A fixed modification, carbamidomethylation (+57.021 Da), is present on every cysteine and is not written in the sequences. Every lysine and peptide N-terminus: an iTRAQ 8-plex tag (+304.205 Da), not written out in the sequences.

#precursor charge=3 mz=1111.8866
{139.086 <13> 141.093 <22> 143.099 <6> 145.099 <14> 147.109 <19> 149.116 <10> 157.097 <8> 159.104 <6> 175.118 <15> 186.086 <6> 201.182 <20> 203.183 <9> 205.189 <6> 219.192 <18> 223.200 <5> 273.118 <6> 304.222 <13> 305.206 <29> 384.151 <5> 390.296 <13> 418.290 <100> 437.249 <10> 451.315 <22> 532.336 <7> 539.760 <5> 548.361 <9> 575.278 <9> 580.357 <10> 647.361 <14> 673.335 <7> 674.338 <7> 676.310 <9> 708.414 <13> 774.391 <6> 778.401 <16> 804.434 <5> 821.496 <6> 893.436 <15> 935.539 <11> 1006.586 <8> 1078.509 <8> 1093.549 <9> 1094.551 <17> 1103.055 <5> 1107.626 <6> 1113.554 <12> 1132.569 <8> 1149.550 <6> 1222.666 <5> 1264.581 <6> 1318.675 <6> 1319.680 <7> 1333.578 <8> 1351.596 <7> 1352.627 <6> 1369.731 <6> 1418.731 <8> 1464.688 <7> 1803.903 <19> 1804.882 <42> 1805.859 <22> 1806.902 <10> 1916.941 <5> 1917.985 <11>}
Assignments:
273.118,int SGQ
390.296,a1+
418.290,b1+
451.315,y1+
532.336,b2+
580.357,y2+
647.361,b3+
708.414,y3+
778.401,b4+
821.496,y4+
893.436,b5+
935.539,y5+
1006.586,y6+
1078.509,b7+
1107.626,y7+
1149.550,b8+
1222.666,y8+
1264.581,b9+
1333.578,b10-H2O+
1351.596,b10+
1369.731,y9+
1464.688,b11+
Candidate sequences:
1. INDMN[+0.9840]GQADSLVESGQFDTANIQEK (0.99)
Monoisotopic mass: 3332.6292 Da
Mass error: +2.6 ppm
Share of listed intensity explained: 39%
Protein: Spectrin alpha chain (C7M84_018870, A0A3R7LUE4)
Protein positions: 1662-1686
Order taken from the database: G6-Q7, V12-Q16

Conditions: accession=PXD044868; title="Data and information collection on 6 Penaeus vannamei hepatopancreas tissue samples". The sample was prepared from Penaeus vannamei. Sample conditions: material: hepatopancreas; treatment: white spot syndrome virus infection; time: 12 h post infection. The proteins were cleaved with trypsin. Instrument: Q Exactive HF.